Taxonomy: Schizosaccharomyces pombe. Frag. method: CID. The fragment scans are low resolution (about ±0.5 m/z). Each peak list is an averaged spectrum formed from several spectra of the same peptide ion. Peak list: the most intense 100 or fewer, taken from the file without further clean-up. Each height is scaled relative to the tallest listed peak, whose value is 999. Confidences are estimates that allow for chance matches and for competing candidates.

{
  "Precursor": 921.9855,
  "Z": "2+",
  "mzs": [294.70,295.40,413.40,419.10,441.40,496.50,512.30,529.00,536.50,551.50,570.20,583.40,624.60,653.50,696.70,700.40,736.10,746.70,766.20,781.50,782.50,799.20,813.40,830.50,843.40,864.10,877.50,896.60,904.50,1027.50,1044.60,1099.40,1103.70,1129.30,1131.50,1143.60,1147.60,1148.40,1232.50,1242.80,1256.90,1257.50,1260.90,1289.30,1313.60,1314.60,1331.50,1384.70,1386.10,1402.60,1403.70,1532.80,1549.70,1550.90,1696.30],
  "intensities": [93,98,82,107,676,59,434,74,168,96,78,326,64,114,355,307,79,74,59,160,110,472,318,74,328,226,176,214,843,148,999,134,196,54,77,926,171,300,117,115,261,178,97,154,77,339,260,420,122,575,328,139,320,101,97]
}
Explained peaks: 441.40 -> y(3) +FFK; 512.30 -> y(4) +A; 583.40 -> y(5) +A; 696.70 -> y(6) +L; 843.40 -> y(7) +F; 1044.60 -> y(9) +NS; 1143.60 -> y(10) +V; 1256.90 -> y(11) +I; 1384.70 -> y(12) +Q; 700.40 -> b(6); 1147.60 -> b(10); 1260.90 -> b(11) +L; 1331.50 -> b(12) +A; 1402.60 -> b(13) +A; 1549.70 -> b(14) +F; 1027.50 -> y(9)-NH3; 570.20 -> b(5)-NH3; 781.50 -> b(7)-H2O; 896.60 -> b(8)-NH3; 1242.80 -> b(11)-H2O; 1313.60 -> b(12)-H2O; 1532.80 -> b(14)-NH3; 799.20 -> b(7) or y(14)-H2O^2; 1403.70 -> b(13) isotope
Candidate: VETEQIVNSFLAAFFK (near certain, 99%)
Theoretical neutral mass: 1841.9564 Da
Backbone bonds with an ion: 10 of 15
Protein match: mRNA export factor mex67 (mex67, Q9Y8G3)
Position in protein: 333-348
Taxon: Schizosaccharomyces pombe
Residues whose order the peaks leave open: V1-E4, N8-S9, F15-K16